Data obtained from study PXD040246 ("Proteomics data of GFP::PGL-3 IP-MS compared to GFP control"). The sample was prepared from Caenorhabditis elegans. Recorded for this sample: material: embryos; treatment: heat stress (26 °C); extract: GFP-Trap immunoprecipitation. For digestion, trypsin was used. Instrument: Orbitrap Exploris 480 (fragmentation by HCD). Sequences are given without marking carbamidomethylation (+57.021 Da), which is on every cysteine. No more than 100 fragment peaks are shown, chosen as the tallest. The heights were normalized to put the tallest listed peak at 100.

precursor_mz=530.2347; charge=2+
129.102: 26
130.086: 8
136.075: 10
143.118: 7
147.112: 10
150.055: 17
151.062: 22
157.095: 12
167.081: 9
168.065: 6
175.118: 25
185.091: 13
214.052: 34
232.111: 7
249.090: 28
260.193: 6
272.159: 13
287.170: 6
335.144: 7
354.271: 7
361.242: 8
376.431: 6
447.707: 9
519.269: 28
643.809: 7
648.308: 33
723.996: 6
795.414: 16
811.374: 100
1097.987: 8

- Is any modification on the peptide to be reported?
  Yes (oxidation on M2).

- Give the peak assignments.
  y1	175.118
y2	335.144
y4	519.269
y5	648.308
y6	811.374
b2	249.090
b2-CH4SO	185.091
Imm-Y	136.075

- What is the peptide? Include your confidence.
  TM[Oxidation]YEALCR, very strong, 99%

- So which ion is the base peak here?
  The ion y6 accounts for m/z 811.374: the last 6 residues (YEALCR), charge 1+.

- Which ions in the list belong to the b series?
  b2.